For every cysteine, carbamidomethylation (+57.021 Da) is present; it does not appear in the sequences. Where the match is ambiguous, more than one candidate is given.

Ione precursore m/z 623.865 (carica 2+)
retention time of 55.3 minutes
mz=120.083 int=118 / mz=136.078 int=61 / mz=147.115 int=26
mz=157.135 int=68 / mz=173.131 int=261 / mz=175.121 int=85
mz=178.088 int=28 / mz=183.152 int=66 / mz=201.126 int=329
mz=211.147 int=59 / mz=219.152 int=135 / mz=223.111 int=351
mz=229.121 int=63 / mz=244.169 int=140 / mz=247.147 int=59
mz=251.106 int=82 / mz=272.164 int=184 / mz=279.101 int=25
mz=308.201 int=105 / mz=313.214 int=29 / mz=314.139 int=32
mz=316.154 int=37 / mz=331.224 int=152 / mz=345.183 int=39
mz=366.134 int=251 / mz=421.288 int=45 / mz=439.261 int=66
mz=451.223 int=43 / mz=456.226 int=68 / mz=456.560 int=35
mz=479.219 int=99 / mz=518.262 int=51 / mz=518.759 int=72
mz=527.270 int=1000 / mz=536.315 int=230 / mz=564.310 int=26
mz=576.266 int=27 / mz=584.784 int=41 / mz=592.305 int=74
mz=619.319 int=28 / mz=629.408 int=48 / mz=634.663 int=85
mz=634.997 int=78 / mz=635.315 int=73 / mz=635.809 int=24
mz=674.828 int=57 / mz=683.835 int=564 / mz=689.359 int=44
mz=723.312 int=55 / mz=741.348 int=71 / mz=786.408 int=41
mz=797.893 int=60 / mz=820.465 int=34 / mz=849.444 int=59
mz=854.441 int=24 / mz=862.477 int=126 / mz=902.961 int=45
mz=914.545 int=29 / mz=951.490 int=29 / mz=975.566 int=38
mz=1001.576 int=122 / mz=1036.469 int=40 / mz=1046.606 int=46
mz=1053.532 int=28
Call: SLAIGDSIFVPK (90%)
Formula: C58H95N13O17; Share of listed intensity explained: 19%; Cleavages seen: 5 of 11; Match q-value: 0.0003; Protein's organism: Carnobacterium maltaromaticum; Residues the ladder does not order: S1-L2, G5-V10
Assigned peaks: 147.12: y1, 244.17: y2, 862.48: y8, 975.57: y9, 1046.61: y10, 201.13: b2, 272.16: b3, 173.13: a2, 120.08: immonium F
Probably mixed in: VFSGDIAAAVGLK [z=2] - 247.15: b2, 619.32: b6, 629.41: y7, 914.55: y10, 1001.58: y11

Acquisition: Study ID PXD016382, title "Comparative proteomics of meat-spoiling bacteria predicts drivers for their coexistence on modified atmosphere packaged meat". Sample details: material: bacterial cells; medium: meat simulation medium; time: exponential growth phase. Enzyme used for proteolysis: trypsin. The instrument was Q Exactive HF-X, and the fragmentation method was HCD.